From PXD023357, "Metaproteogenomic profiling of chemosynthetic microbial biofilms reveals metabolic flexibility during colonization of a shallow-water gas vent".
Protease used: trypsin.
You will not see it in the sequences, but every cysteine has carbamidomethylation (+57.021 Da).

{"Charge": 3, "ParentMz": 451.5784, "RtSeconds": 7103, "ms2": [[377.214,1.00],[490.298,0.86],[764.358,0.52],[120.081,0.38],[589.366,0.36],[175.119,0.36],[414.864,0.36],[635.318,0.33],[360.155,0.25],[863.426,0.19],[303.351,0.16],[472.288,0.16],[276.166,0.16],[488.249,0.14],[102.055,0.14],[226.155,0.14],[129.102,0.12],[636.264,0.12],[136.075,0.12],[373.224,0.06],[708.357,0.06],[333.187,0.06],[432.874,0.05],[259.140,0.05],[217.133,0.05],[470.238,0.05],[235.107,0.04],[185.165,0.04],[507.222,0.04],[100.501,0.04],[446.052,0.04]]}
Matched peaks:
y1 +R	175.119
y2 +T	276.166
y3 +T	377.214
y4 +L	490.298
y5 +V	589.366
b2 +KP	226.155
b3 +F	373.224
b4 +D	488.249
b5 +F	635.318
b6 +E	764.358
b7 +V	863.426
y2-NH3	259.140
y4-H2O	472.288
b4-H2O	470.238
internal PFD	360.155
internal PFDF	507.222
internal PFDFE	636.264
E immonium	102.055
F immonium	120.081
Ranking:
#1 KPFDFEVLTTR 99%
Modified residues: none
Monoisotopic mass: 1351.7136 Da
Mass error: -0.2 ppm
Bond coverage: 9 of 10
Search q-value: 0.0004
Observed mass: 1351.713 Da
Order not shown by the fragments: K1-P2